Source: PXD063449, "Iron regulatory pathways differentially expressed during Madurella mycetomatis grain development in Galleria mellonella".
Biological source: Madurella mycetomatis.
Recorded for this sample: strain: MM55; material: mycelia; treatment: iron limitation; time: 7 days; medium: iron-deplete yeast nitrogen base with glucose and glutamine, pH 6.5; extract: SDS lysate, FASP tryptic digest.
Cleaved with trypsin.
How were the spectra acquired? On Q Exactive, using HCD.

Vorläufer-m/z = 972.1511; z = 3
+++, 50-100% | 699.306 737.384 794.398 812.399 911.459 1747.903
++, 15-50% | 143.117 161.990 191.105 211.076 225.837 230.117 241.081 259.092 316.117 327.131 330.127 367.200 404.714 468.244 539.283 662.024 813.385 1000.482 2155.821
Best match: TPVLGGPDGPLEEEGLDVDLVIC[+57.0215]ATGYK
Conf.: 90%
Elemental formula: C128H204N30O45S | Calculated mass: 2913.4318 Da | Explained intensity: 58% | Species: Madurella mycetomatis
Peak labels: 367.200 = y3 | 468.244 = y4 | 539.283 = y5 | 699.306 = y6 | 812.399 = y7 | 911.459 = y8 | 737.384 = b8 | 794.398 = b9 | 241.081 = int(EE-H2O) | 259.092 = int(EE) | 327.131 = int(GGPD) | 330.127 = int(DVD)